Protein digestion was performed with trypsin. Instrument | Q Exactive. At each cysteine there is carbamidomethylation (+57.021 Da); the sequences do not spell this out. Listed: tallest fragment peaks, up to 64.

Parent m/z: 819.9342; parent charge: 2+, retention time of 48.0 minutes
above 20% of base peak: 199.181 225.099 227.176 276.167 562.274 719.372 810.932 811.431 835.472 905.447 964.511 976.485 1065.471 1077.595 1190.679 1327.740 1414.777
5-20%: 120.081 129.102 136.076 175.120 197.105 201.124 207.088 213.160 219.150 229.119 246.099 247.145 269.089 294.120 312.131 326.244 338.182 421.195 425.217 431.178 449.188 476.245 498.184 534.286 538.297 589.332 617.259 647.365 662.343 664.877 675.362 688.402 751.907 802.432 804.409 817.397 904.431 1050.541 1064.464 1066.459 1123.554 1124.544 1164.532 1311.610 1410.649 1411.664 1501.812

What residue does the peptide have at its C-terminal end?
Arginine, written R.

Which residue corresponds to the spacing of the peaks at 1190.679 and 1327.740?
Subtraction gives 137.061, which matches the residue mass of histidine (H) (137.059).

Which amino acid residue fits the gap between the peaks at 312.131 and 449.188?
Difference 137.057, in line with histidine (H) (residue mass 137.059).

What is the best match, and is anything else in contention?
  HSSHILEFVLAETR	very strong, 99%

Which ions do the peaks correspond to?
175.120 [y1+], 276.167 [y2+], 476.245 [y4+], 589.332 [y5+], 688.402 [y6+], 835.472 [y7+], 964.511 [y8+], 1077.595 [y9+], 1190.679 [y10+], 1327.740 [y11+], 1414.777 [y12+], 1501.812 [y13+], 225.099 [b2+], 312.131 [b3+], 449.188 [b4+], 562.274 [b5+], 675.362 [b6+], 804.409 [b7+], 1050.541 [b9+], 207.088 [b2-H2O+], 294.120 [b3-H2O+], 431.178 [b4-H2O+], 197.105 [a2+], 421.195 [a4+], 647.365 [a6+], 810.932 [precursor-H2O++], 811.431 [precursor-NH3++], 199.181 [internal-IL-CO], 213.160 [internal-VL], 219.150 [internal-FV-CO], 227.176 [internal-IL], 247.145 [internal-FV], 338.182 [internal-SHI], 425.217 [internal-SSHI], 120.081 [immonium F]

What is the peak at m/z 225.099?
m/z 225.099 is assigned as b2+, that is, the first 2 residues (HS), charge 1+.

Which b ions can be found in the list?
b2, b3, b4, b5, b6, b7 and b9.

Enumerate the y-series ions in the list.
y1, y2, y4, y5, y6, y7, y8, y9, y10, y11, y12 and y13.

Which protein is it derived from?
Ribosomal protein/NADH dehydrogenase domain-containing protein (FUG_LOCUS356263, A0A2H3FWR2, Gibberella zeae), residues 96 to 109.